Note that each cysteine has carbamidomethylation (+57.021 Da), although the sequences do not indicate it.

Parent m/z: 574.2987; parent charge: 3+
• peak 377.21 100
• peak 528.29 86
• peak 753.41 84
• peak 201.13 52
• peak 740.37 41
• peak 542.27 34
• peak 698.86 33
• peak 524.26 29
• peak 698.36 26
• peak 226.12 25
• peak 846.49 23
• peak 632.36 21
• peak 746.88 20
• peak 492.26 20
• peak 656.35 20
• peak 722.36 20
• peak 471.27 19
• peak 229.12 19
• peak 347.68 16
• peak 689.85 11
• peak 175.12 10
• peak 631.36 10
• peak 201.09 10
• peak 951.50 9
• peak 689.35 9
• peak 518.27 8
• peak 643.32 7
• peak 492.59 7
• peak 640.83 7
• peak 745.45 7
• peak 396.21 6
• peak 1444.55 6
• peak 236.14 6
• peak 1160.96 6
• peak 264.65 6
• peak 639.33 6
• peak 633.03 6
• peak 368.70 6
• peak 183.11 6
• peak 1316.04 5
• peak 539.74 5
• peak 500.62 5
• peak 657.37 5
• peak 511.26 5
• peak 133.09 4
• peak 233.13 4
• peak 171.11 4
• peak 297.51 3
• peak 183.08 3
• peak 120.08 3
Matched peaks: y_1 +R (175.12); y_4 +PAQ (471.27); y_4(2+) (236.14); y_5 +G (528.29); y_5(2+) (264.65); y_6 +Q (656.35); y_7 +P (753.41); y_7(2+) (377.21); y_9 +PT (951.50); y_13(2+) (698.36); y_14(2+) +P (746.88); b_2 +DL (229.12); y_5-NH3 (511.26); y_6-NH3 (639.33); y_7-NH3(2+) (368.70); y_12-H2O(2+) (640.83); y_13-H2O(2+) (689.35); y_13-NH3(2+) (689.85); a_2 (201.13); int PQ (226.12); int PPPYS (542.27); int PPYSPT (643.32); y_13(2+) iso1 (698.86)
Rank 1: DLPPPYSPTPQGPAQR (99%)
Modified residues: none
Elemental formula: C77H117N21O24
Calculated mass: 1719.8580 Da
Precursor neutral mass: 1719.874 Da

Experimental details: Derived from Homo sapiens. Fragmentation technique: HCD.